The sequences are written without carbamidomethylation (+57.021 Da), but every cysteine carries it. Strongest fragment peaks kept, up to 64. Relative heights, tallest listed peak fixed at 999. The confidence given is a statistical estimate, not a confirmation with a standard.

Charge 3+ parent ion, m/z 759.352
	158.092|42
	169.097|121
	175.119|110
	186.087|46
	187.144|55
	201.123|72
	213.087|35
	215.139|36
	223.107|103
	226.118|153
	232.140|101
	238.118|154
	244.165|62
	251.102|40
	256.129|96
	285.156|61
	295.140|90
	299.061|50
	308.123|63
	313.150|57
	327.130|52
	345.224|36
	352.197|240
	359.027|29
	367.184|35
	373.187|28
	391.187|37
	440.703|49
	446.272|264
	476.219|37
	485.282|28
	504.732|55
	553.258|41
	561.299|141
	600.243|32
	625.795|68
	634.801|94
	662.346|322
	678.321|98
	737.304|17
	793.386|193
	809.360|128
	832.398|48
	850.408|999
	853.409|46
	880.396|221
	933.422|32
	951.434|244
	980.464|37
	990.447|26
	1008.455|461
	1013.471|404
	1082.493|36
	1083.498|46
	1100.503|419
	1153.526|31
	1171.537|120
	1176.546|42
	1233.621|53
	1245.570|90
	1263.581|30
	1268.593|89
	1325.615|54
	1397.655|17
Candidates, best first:
1. TLHPDNMAAGPASYGMTDTLGR (prob. 0.99)
Mods: none
Calculated monoisotopic mass: 2275.0362 Da
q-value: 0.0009
Precursor neutral mass: 2275.034 Da
Peak identities:
158.092  y1-NH3
169.097  internal PA
175.119  y1
187.144  a2
213.087  internal PD
215.139  b2
223.107  internal SY-CO
226.118  internal AGP
232.140  y2
238.118  internal PAS-H2O
251.102  internal SY
256.129  internal PAS
308.123  internal SYG
313.150  internal GPAS
327.130  internal PDN
345.224  y3
352.197  b3
440.703  b8++
446.272  y4
476.219  b9++
504.732  b10++
553.258  b11++
561.299  y5
600.243  internal PDNMAA
625.795  y12-H2O++
634.801  y12++
662.346  y6
678.321  b6
793.386  y7
809.360  b7
832.398  y8-H2O
850.408  y8
880.396  b8
933.422  b9-H2O
951.434  b9
980.464  a10
990.447  b10-H2O
1008.455  b10
1013.471  y9
1082.493  y10-H2O
1083.498  y10-H2O isotope
1100.503  y10
1153.526  y11-H2O
1171.537  y11
1176.546  b12
1245.570  b13-H2O
1263.581  b13
1268.593  y12
1325.615  y13

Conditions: Digestion: trypsin. Mass spectrometer used: Q Exactive HF.